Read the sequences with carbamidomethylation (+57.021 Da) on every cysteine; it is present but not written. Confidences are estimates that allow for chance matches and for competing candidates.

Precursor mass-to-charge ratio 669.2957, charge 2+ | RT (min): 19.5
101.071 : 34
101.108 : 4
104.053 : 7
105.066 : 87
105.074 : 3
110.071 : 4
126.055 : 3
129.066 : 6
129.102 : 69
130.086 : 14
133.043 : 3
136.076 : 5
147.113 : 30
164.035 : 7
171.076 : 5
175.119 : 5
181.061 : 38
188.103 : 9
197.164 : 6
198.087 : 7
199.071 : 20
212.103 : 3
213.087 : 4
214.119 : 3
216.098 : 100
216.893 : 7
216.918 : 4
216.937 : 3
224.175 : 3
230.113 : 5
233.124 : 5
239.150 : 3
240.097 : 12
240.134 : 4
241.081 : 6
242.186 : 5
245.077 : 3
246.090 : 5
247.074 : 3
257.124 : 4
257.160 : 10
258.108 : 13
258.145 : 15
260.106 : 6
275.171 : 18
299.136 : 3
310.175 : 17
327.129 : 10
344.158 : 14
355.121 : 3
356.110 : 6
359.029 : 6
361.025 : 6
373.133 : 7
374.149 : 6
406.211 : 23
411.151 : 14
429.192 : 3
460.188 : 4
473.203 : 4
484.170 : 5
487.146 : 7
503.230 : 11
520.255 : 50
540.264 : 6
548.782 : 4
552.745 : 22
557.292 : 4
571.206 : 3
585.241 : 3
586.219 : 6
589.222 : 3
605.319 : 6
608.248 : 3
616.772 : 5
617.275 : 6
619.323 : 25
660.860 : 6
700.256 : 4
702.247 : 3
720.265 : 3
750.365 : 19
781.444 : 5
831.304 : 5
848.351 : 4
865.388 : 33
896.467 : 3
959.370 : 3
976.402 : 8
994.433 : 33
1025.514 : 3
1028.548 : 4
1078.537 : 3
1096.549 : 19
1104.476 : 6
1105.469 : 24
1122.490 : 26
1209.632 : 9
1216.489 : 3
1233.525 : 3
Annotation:
101.071,imm. Q
101.108,imm. K
104.053,imm. M
129.102,y1-H2O+
130.086,y1-NH3+
147.113,y1+
188.103,a2+
198.087,b2-H2O+
199.071,b2-NH3+
214.119,internal VN
216.098,b2+
230.113,internal QE-CO
240.097,internal QE-H2O
245.077,internal ED
246.090,internal NM
247.074,internal DM
257.124,internal QQ
257.160,y2-H2O+
258.108,internal QE
258.145,y2-NH3+
260.106,internal MQ
275.171,y2+
327.129,b3-NH3+
344.158,b3+
373.133,internal QED
374.149,internal NMQ
406.211,y3+
460.188,internal DMVN
473.203,b4+
503.230,y4-NH3+
520.255,y4+
552.745,y9-H2O++
616.772,y10-H2O++
617.275,y10-H2O++ iso1
619.323,y5+
750.365,y6+
865.388,y7+
994.433,y8+
1104.476,y9-H2O+
1105.469,y9-NH3+
1122.490,y9+
1233.525,y10-NH3+
Peptide candidates:
- SQQEDMVNMQK, 0.99
Theoretical neutral mass: 1336.5751 Da; Intensity explained: 63%; Cleavages seen: 9 of 10; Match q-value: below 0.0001; Protein: UVR domain-containing protein (QR46_4358, A0A132NNK1); Position in protein: 47-57; Protein's organism: Giardia duodenalis; Precursor neutral mass: 1336.577 Da

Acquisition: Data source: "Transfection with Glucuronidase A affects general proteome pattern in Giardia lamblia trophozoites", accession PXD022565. Origin (species): Giardia duodenalis assemblage B. Recorded for this sample: strain: WBC6; material: trophozoites; genotype: wild type (untransfected); medium: modified TYI-S-33. Digested with trypsin. Precursors were fragmented using HCD; instrument: Q Exactive HF.